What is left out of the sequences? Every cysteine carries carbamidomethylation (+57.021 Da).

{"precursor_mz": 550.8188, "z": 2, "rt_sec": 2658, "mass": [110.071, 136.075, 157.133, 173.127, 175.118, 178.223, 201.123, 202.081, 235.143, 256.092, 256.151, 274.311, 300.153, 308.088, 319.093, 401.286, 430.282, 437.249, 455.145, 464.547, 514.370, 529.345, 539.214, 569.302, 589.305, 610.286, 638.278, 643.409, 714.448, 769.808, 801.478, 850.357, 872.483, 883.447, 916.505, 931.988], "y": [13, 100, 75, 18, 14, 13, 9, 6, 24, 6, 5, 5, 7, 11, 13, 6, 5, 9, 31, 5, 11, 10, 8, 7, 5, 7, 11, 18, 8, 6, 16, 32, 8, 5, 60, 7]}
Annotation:
y1 +R: 175.118
y3 +LL: 401.286
y4 +L: 514.370
y5 +E: 643.409
y6 +A: 714.448
y7 +S: 801.478
y8 +D: 916.505
b3 +AID: 300.153
a2: 157.133
Peptide call: AIDSAELLLR (confidence 0.99)
Mods: none
Formula: C48H85N13O16
Error: -0.6 ppm
Backbone bonds with an ion: 7 of 9
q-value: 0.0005

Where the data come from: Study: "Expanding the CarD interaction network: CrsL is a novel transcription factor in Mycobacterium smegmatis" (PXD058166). Origin (species): Mycolicibacterium smegmatis. The digest was prepared with trypsin. Fragmentation was carried out by HCD, with Orbitrap Fusion Lumos as the instrument.